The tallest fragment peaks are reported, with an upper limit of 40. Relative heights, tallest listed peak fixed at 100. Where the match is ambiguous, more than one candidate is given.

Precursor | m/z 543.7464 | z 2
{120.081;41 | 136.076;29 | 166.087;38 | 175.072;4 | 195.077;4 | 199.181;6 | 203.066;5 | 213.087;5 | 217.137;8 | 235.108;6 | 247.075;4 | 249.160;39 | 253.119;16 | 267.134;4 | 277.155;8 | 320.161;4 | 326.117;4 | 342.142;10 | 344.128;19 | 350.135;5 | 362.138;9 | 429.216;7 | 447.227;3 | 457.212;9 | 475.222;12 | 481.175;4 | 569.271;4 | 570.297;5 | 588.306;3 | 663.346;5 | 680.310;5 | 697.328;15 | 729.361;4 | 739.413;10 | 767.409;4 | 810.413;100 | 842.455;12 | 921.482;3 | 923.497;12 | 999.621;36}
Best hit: ETMIIMDSF
Match probability: 0.99
Molecular formula: C47H75N9O16S2; Backbone bonds with an ion: 5 of 8; Protein: COP9 signalosome complex subunit 5 (COPS5, Q92905); Location: 88-96; Species: Homo sapiens; Measured neutral mass: 1085.478 Da
Marked peaks: 120.081 is imm. F, 166.087 is y1, 213.087 is b2-H2O, 235.108 is y2-H2O, 253.119 is y2, 344.128 is b3-H2O, 350.135 is y3-H2O, 362.138 is b3, 447.227 is a4, 457.212 is b4-H2O, 475.222 is b4, 481.175 is y4-H2O, 570.297 is b5-H2O, 588.306 is b5

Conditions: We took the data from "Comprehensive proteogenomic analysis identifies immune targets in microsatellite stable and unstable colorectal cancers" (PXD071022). organism=Homo sapiens. Sample details: material: primary tumor tissue (large intestine); clinical group: colorectal adenocarcinoma; extract: HLA class I peptides (W6/32 immunoprecipitation). Measurement was carried out with no protease digestion. The instrument used was Orbitrap Ascend.